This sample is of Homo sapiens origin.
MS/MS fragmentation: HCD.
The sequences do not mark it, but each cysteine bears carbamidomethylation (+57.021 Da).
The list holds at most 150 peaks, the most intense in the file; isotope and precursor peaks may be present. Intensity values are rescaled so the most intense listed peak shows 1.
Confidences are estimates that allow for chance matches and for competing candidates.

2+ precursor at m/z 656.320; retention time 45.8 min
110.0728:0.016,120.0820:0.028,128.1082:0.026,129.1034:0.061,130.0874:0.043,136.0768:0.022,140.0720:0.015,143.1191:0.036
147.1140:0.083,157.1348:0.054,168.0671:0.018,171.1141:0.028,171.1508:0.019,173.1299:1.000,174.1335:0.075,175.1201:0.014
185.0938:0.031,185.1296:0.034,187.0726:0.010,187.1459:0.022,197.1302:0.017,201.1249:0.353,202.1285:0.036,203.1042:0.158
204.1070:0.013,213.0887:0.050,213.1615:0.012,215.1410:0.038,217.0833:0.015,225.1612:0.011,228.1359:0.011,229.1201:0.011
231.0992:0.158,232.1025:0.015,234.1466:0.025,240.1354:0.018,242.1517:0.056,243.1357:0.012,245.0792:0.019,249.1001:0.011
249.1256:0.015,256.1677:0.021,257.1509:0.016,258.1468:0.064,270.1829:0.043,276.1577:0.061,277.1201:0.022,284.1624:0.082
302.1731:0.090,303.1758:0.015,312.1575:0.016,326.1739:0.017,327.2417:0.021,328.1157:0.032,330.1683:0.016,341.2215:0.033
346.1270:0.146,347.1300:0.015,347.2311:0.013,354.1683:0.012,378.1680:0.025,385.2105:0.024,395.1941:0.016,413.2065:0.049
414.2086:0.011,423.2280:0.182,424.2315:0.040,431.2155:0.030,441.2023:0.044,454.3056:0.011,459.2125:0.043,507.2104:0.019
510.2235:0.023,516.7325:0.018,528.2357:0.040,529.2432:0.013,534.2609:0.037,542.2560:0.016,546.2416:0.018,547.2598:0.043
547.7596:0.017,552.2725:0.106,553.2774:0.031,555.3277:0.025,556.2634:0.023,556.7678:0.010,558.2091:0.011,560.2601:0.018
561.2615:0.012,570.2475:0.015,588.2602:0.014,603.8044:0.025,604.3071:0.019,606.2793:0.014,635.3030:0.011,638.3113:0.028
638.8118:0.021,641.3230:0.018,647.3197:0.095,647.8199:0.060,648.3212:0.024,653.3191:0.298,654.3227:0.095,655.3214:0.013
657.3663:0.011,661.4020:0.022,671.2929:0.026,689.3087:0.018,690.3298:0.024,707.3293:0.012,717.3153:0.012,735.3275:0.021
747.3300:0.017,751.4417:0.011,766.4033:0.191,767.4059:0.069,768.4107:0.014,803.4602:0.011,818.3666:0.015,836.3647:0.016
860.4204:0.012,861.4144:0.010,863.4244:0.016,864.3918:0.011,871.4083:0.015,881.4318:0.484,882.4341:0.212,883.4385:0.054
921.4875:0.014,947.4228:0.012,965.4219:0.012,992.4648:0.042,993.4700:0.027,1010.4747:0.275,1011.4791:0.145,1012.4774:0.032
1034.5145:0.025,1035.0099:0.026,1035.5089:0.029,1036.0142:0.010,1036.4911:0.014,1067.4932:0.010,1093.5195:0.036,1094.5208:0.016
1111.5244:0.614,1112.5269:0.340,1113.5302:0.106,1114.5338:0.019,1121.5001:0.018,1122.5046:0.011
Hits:
1) SLTEN(deam)ITEFEK | 99%
Matched intensity: 83%
Bonds covered: 9 of 10
Observed mass: 1310.625 Da
Residues whose order the peaks leave open: S1-L2
Assigned peaks:
- y(1)+, 147.1140
- y(2)+, 276.1577
- y(3)+, 423.2280
- y(4)+, 552.2725
- y(5)+, 653.3191
- y(6)+, 766.4033
- y(7)+, 881.4318
- y(8)+, 1010.4747
- y(9)+, 1111.5244
- y(9)++, 556.2634
- b(2)+, 201.1249
- b(3)+, 302.1731
- b(4)+, 431.2155
- b(5)+, 546.2416
- b(9)+, 1036.4911
- y(1)-H2O+, 129.1034
- y(1)-NH3+, 130.0874
- y(2)-H2O+, 258.1468
- y(4)-H2O+, 534.2609
- y(5)-H2O+, 635.3030
- y(7)-H2O+, 863.4244
- y(8)-H2O+, 992.4648
- y(9)-H2O+, 1093.5195
- y(9)-H2O++, 547.2598
- y(10)-H2O++, 603.8044
- b(3)-H2O+, 284.1624
- b(4)-H2O+, 413.2065
- b(5)-H2O+, 528.2357
- b(6)-H2O+, 641.3230
- b(8)-H2O+, 871.4083
- a(2)+, 173.1299
- p-H2O++, 647.3197
- int(LT-CO), 187.1459
- int(LT-H2O), 197.1302
- int(TE-CO), 203.1042
- int(TE-H2O), 213.0887
- int(LT), 215.1410
- int(EN(deam)-CO), 217.0833
- int(N(deam)I), 229.1201
- int(TE), 231.0992
- int(EN(deam)), 245.0792
- int(EF-CO), 249.1256
- int(EF), 277.1201
- int(N(deam)IT-H2O), 312.1575
- int(TEN(deam)-H2O), 328.1157
- int(N(deam)IT), 330.1683
- int(TEN(deam)), 346.1270
- int(TEF), 378.1680
- int(LTEN(deam)), 459.2125
- int(TEFE), 507.2104
- immonium F, 120.0820
- a(2)+ 13C, 174.1335
- b(2)+ 13C, 202.1285
- int(TE-CO) 13C, 204.1070
- int(TE) 13C, 232.1025
- b(3)+ 13C, 303.1758
- int(TEN(deam)) 13C, 347.1300
- b(4)-H2O+ 13C, 414.2086
- y(3)+ 13C, 424.2315
- b(5)-H2O+ 13C, 529.2432
- y(9)-H2O++ 13C, 547.7596
- y(4)+ 13C, 553.2774
- y(9)++ 13C, 556.7678
- y(10)-H2O++ 13C, 604.3071
- p-H2O++ 13C, 647.8199
- p-H2O++ 13C2, 648.3212
- y(5)+ 13C, 654.3227
- y(5)+ 13C2, 655.3214
- y(6)+ 13C, 767.4059
- y(6)+ 13C2, 768.4107
- y(7)+ 13C, 882.4341
- y(7)+ 13C2, 883.4385
- y(8)-H2O+ 13C, 993.4700
- y(8)+ 13C, 1011.4791
- y(8)+ 13C2, 1012.4774
- y(9)-H2O+ 13C, 1094.5208
- y(9)+ 13C, 1112.5269
- y(9)+ 13C2, 1113.5302
- y(9)+ 13C3, 1114.5338